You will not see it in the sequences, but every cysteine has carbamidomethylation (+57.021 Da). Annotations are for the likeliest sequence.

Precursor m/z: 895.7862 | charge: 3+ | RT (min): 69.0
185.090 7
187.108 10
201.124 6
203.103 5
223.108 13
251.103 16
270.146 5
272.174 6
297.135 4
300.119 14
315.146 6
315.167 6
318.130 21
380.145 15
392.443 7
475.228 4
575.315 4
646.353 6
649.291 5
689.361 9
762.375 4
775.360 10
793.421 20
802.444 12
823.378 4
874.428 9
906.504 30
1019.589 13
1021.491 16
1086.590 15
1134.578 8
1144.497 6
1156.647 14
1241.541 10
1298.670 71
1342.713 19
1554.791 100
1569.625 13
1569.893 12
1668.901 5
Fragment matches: y2 +PR (272.174), y5 +TTT (575.315), y6 +A (646.353), y7 +F (793.421), y8 +I (906.504), y9 +L (1019.589), y10 +H (1156.647), y12 +GE (1342.713), y14 +PD (1554.791), b2 +TT (203.103), b3 +D (318.130), y6-NH3^2+ (315.167), b2-H2O (185.090), b3-H2O (300.119), int SV (187.108), int VT (201.124), int QW (315.146), int PDGEHL (649.291)
Peptide call: TTDVTSVQWLPDGEHLIFATTTPR
Reliability: highly likely, 90%
Mods: none | Calculated mass: 2684.3446 Da | Precursor mass error: -2.9 ppm | Share of listed intensity explained: 52% | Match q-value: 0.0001 | Neutral mass: 2684.337 Da | Residues the ladder does not order: V4-L10, P11-D12, G13-E14, P23-R24
Further peaks fit a co-eluting peptide: RSLDSTDVFILDMGNQAYQWNGR [z=3] - b7 (775.360), b8 (874.428), b9 (1021.491), b10 (1134.578)

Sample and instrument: Sample origin: Schistosoma mansoni. Sample details: material: esophageal fragment; time: adult, 45 days after mouse infection. Digestion protease: trypsin.